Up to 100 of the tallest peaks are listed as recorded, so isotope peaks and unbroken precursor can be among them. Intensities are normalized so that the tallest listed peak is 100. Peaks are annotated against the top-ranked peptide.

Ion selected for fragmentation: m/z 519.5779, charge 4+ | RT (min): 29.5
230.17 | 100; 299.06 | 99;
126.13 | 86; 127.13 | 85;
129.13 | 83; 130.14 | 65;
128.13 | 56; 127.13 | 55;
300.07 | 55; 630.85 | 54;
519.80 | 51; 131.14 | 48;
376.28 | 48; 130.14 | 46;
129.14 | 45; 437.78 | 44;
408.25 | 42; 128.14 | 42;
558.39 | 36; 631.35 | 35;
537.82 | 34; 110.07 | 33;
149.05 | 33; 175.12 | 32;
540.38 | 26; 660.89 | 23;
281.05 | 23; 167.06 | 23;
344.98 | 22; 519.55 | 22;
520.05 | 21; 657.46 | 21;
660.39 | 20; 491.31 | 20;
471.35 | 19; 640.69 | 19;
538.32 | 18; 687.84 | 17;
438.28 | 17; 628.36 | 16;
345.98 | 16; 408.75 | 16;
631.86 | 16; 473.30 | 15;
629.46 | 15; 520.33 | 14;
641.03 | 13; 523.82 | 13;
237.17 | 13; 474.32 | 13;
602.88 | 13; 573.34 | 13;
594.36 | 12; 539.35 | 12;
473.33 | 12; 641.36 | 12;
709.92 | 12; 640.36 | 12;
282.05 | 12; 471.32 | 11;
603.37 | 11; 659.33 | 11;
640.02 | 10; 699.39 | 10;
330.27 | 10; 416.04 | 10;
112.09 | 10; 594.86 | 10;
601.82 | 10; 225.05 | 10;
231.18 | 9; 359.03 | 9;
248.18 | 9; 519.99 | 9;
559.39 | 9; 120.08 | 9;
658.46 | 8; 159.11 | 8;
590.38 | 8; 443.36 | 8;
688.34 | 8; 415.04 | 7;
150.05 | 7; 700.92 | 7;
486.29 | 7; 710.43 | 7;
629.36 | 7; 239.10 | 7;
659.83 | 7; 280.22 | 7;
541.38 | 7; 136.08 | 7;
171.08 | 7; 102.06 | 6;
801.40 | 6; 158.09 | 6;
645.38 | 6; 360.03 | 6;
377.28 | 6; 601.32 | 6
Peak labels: y1 at 376.28; y2 at 491.31; y3 at 590.38; y4^2+ at 474.32; y6^2+ at 602.88; y7^2+ at 660.39; y8^2+ at 709.92; b2 at 471.35; b3 at 558.39; b4 at 657.46; y2-18 at 473.30; y6-17^2+ at 594.36; y8-18^2+ at 700.92; b3-18 at 540.38; a1 at 330.27; a2 at 443.36; a4 at 629.46; immonium E at 102.06; cleaved tag at 230.17; reporter ion at 126.13; reporter ion at 127.13; reporter ion at 127.13; reporter ion at 128.13; reporter ion at 128.14; reporter ion at 129.13; reporter ion at 129.14; reporter ion at 130.14; reporter ion at 130.14; reporter ion at 131.14; cleaved tag M+1 at 231.18; y1 M+1 at 377.28; b3-18 M+1 at 541.38; b3 M+1 at 559.39; y6-17^2+ M+1 at 594.86; b4 M+1 at 658.46; y7^2+ M+1 at 660.89; y8^2+ M+1 at 710.43
Candidates: {"K[+229.1629]LSVVDQEK[+229.1629]VDK[+229.1629]": "secure"}
PTMs: a TMT 6/10/11-plex tag on K1, a TMT 6/10/11-plex tag on K9 and a TMT 6/10/11-plex tag on K12 | Calculated mass: 2074.2606 Da | Matched intensity: 49% | Backbone bonds with an ion: 9 of 11 | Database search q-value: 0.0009 | From protein: Beta-enolase (Eno3, P21550) | Residues: 81-92 | Residues the ladder does not order: K1-L2, Q7-E8

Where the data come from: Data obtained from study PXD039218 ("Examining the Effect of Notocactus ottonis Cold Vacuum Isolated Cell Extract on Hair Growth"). Topical application of a cactus (Notocactus ottonis) cell extract, minoxidil (positive control) or vehicle was tested for hair growth in mice. Back skin was sampled at 1, 2 and 3 weeks for TMT-based proteomics. The sample: organism: Mus musculus; material: skin; treatment: vehicle (propylene glycol, ethanol, water); time: 1 week; fraction: 4. The proteins had been digested by trypsin. Fragmentation: HCD; instrument: Q Exactive.